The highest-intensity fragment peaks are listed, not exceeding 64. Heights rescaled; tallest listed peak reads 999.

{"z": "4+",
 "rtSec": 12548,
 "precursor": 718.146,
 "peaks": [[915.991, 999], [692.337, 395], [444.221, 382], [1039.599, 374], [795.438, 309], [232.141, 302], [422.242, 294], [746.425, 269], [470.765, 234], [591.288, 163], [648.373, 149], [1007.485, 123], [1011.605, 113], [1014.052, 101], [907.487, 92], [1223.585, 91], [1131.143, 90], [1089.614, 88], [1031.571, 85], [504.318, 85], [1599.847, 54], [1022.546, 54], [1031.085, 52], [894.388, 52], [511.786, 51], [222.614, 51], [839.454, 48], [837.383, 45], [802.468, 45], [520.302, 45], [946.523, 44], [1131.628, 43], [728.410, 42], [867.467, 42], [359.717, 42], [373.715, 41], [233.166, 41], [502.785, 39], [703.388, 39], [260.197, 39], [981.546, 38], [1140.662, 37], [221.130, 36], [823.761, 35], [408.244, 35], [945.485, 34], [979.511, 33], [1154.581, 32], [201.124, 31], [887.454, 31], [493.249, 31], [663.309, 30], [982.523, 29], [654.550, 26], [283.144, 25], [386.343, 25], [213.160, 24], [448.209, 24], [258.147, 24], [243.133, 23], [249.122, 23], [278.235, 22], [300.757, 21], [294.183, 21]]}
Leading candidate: EALRLYPPVPGIVRELSTSVTFPDGR
ID confidence: strong
Calculated monoisotopic mass: 2868.5498 Da
Share of listed intensity explained: 71%
Observed mass: 2868.555 Da
Peak identities: 232.141 is y2 | 444.221 is y4 | 222.614 is y4^2+ | 591.288 is y5 | 692.337 is y6 | 867.467 is y16^2+ | 915.991 is y17^2+ | 1014.052 is y19^2+ | 746.425 is b6 | 373.715 is b6^2+ | 422.242 is b7^2+ | 470.765 is b8^2+ | 1039.599 is b9 | 520.302 is b9^2+ | 1089.614 is b20^2+ | 907.487 is y17-NH3^2+ | 728.410 is b6-H2O | 511.786 is b9-NH3^2+ | 1031.085 is b19-H2O^2+ | 1031.571 is b19-NH3^2+ | 1131.143 is b21-H2O^2+ | 1131.628 is b21-NH3^2+ | 1011.605 is a9 | 201.124 is int LS | 213.160 is int IV | 221.130 is int TF-CO | 243.133 is int EL | 249.122 is int TF | 294.183 is int PPV

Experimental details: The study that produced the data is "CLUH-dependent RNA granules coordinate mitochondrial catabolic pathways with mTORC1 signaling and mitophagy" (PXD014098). organism=Mus musculus. The sample: material: primary hepatocytes; genotype: liver-specific Cluh knockout. Digest: trypsin. Fragmentation: HCD; instrument: Q Exactive.